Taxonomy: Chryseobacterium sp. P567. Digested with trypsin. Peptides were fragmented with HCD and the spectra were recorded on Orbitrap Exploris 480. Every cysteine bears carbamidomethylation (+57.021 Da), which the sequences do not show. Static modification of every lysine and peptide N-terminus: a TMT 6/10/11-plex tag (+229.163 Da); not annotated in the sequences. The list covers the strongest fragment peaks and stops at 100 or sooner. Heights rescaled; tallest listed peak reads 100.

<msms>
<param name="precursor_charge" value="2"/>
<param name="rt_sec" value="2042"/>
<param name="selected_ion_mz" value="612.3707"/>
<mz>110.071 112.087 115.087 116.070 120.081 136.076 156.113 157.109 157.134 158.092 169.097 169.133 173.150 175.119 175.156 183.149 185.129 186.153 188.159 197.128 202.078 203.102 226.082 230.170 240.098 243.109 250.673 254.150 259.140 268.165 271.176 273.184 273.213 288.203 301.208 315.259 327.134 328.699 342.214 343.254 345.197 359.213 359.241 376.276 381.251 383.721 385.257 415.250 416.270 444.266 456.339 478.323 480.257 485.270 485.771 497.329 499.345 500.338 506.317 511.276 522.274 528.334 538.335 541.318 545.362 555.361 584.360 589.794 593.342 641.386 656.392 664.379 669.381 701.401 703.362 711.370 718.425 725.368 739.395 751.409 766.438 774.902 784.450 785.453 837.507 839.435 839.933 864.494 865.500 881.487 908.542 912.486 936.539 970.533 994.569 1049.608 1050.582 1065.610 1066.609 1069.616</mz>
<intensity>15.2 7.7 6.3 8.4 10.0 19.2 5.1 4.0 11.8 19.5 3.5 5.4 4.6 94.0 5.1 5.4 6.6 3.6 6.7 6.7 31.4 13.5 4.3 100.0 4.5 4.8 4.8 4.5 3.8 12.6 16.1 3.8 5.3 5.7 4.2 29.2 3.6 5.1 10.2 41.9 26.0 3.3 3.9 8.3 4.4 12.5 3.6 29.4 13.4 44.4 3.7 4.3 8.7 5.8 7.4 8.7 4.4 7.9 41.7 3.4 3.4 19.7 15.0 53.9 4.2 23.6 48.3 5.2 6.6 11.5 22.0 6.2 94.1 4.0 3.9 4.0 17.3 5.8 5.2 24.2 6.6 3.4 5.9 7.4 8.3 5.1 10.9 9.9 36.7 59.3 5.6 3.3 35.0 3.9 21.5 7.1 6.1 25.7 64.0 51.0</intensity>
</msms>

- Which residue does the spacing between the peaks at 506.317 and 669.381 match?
  Gap of 163.064 observed, consistent with residue mass 163.063 for tyrosine (Y).

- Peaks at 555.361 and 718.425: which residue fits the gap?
  That is a gap of 163.064, so it matches tyrosine (Y) (residue mass 163.063).

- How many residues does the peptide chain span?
  Residues: 8.

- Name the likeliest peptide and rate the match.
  {"IYYPVALR": 0.99}

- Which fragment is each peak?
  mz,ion
230.170,tag ion
669.381,b3+
175.119,y1+
881.487,y7+
343.254,b1+
506.317,b2+
865.500,b5+
936.539,b6+
315.259,a1+
555.361,y5+
158.092,y1-NH3+
136.076,immonium Y
718.425,y6+
271.176,y2-NH3+
538.335,y5-NH3+
268.165,internal-PVA
641.386,a3+
342.214,y3-NH3+
837.507,a5+
112.087,immonium R-NH3
766.438,b4+
288.203,y2+
908.542,a6+
381.251,internal-PVAL
478.323,a2+
701.401,y6-NH3+
157.109,y1-H2O+
359.241,y3+

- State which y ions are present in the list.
  y1, y2, y3, y5, y6 and y7.

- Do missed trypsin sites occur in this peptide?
  Zero missed sites.

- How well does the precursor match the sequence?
  With a calculated m/z of 612.3711, the error comes to -0.7 ppm.

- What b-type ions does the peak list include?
  b1, b2, b3, b4, b5 and b6.